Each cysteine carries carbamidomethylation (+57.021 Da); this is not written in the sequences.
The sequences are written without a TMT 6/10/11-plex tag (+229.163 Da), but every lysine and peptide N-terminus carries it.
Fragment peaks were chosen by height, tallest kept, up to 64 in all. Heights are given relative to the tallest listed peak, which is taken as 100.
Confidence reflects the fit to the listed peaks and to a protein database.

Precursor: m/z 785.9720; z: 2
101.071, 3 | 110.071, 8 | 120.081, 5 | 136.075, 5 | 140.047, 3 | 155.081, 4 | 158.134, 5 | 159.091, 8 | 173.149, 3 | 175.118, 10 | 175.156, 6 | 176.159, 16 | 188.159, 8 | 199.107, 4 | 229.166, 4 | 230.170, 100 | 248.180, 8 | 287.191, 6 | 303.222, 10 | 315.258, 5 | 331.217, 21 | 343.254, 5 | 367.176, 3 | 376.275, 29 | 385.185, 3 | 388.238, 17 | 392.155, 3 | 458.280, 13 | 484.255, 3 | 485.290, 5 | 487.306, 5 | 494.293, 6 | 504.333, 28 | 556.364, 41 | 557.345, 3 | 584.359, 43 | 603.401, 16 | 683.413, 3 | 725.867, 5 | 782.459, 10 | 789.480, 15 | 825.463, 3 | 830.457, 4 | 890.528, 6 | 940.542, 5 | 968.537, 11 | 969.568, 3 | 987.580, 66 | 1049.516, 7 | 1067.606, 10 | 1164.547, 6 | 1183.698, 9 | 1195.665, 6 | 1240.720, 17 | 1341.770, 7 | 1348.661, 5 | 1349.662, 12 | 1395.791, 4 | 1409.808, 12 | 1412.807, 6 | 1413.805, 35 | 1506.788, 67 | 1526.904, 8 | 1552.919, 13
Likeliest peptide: TGPVPTWVQK - confident
Modified residues: only the fixed ones; Elemental formula: C68[13C]8H121N15[15N]2O18; Mass error: +0.6 ppm; Matched intensity: 62%; Bonds covered: 9 of 9; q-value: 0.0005; Protein: Uncharacterized protein (NEMVEDRAFT_v1g243754, A7S9H4); Residues: 863-872; Protein's organism: Nematostella vectensis; Precursor neutral mass: 1569.929 Da; Residues whose order the peaks leave open: none
Ions assigned: 230.170 [intact tag]; 987.580 [y6]; 584.359 [b4]; 556.364 [a4]; 376.275 [y1]; 504.333 [y2]; 331.217 [b1]; 1240.720 [y9]; 388.238 [b2]; 603.401 [y3]; 789.480 [y4]; 968.537 [b7]; 782.459 [b6]; 1067.606 [b8]; 303.222 [a1]; 1183.698 [y8]; 159.091 [immonium W]; 1195.665 [b9]; 890.528 [y5]; 494.293 [y6++]; 487.306 [y2-NH3]; 485.290 [b3]; 940.542 [a7]; 155.081 [int. GP]; 199.107 [int. PT]; 484.255 [int. VPTW]; 367.176 [int. PTW-H2O]; 385.185 [int. PTW]; 101.071 [immonium Q]; 969.568 [y6-H2O]

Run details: Biological source: Nematostella vectensis. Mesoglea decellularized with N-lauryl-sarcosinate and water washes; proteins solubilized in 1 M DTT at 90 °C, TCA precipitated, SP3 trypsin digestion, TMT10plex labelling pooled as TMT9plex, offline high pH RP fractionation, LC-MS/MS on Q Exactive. Sample details: material: decellularized mesoglea (extracellular matrix). Proteins were proteolysed with trypsin. The instrument was Q Exactive.